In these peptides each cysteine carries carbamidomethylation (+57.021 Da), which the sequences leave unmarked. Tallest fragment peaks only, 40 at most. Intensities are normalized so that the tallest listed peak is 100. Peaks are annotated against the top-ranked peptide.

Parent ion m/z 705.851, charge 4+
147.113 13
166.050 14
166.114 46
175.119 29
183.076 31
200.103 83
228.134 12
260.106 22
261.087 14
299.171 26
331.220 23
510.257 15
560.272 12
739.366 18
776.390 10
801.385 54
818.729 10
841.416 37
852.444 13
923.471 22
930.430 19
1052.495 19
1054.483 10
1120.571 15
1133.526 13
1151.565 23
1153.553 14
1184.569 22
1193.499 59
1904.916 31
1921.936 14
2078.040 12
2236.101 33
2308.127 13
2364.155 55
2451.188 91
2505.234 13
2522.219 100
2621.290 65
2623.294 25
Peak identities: y1 = 175.119, y2 = 331.220, y2^2 = 166.114, y6 = 801.385, y7 = 930.430, y17 = 1921.936, y19 = 2078.040, y21 = 2236.101, y23 = 2364.155, y24 = 2451.188, y25 = 2522.219, y25^3 = 841.416, y26 = 2621.290, b2 = 200.103, b3 = 299.171, y17-NH3 = 1904.916, b2-NH3 = 183.076, internal QV = 228.134
First choice: AQVASGAGTGVPRPLGASSPEEPEEDRR - very likely, 90%
PTMs: none | Share of listed intensity explained: 66% | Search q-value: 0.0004 | Organism: Cricetulus griseus | Precursor neutral mass: 2819.375 Da | Order not shown by the fragments: A1-Q2, G6-A7, G8-T9, G10-V11, P12-E21, P23-D26

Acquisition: This sample is of Cricetulus griseus origin. Recorded for this sample: strain: CHO cells; material: cells; extract: membrane fraction. Digested with trypsin. MS instrument: Q Exactive HF. The software merged each recognised isotope cluster into one peak at charge 1.